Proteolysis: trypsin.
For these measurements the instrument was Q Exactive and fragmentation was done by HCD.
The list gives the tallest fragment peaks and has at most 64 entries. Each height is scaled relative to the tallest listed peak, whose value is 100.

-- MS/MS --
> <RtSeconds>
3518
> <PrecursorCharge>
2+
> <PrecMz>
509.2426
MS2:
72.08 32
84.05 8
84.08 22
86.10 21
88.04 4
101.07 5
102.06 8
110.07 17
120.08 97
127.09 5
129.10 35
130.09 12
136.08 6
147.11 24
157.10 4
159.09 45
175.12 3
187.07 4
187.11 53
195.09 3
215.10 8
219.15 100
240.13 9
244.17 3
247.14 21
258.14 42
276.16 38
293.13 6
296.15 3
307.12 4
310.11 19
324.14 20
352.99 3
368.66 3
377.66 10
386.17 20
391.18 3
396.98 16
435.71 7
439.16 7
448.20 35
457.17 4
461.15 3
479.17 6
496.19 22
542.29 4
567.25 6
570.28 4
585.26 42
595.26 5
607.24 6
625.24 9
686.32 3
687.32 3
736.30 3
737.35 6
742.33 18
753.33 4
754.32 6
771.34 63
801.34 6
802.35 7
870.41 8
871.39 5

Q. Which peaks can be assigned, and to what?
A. 72.08 imm(V) | 84.05 imm(E-H2O) | 84.08 imm(K-NH3) | 88.04 imm(D) | 102.06 imm(E) | 110.07 imm(H) | 120.08 imm(F) | 129.10 y1-H2O | 130.09 y1-NH3 | 147.11 y1 | 159.09 imm(W) | 195.09 internal HG | 219.15 a2 | 247.14 b2 | 258.14 y2-H2O | 276.16 y2 | 293.13 y5++ | 296.15 internal WH-CO | 310.11 internal HGD | 324.14 internal WH | 377.66 y6-NH3++ | 386.17 y6++ | 391.18 y3 | 435.71 y7++ | 439.16 internal HGDE | 448.20 y4 | 496.19 internal WHGD | 542.29 a4 | 567.25 y5-H2O | 570.28 b4 | 585.26 y5 | 742.33 b6 | 753.33 y6-H2O | 754.32 y6-NH3 | 771.34 y6 | 870.41 y7

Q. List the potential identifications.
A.
  FVWHGDEK - 99%

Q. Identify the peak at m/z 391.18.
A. m/z 391.18 corresponds to y3, i.e. the last 3 residues (DEK), charge 1+.

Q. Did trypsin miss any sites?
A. Missed cleavages: none.

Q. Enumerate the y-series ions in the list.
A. y1, y2, y3, y4, y5, y6 and y7.

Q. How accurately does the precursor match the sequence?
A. Using the theoretical m/z of 509.2431, one obtains an error of -0.9 ppm.